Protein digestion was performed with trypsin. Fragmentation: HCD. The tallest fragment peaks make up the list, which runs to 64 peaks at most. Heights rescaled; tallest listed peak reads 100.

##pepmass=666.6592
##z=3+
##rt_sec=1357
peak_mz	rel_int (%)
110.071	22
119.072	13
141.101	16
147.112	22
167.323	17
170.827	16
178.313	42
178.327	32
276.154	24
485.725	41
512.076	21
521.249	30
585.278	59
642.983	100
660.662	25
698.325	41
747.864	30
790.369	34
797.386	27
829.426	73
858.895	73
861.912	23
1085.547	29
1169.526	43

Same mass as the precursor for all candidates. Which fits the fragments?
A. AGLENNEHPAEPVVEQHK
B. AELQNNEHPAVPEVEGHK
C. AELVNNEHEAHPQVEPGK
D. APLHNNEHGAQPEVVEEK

Candidate D, APLHNNEHGAQPEVVEEK. Per candidate, the matched b and y ions number 1 for A, 1 for B, 1 for C and 14 for D.

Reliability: 0.99
Fragment matches: 110.071 = Imm-H; 141.101 = a2; 147.112 = y1; 276.154 = y2; 485.725 = b9++; 521.249 = b10++; 585.278 = b11++; 642.983 = y17+++; 660.662 = precursor-H2O+++; 698.325 = b13++; 747.864 = b14++; 790.369 = y14++; 797.386 = b15++; 829.426 = y7; 858.895 = y15++; 861.912 = b16++; 1085.547 = y10; 1169.526 = b11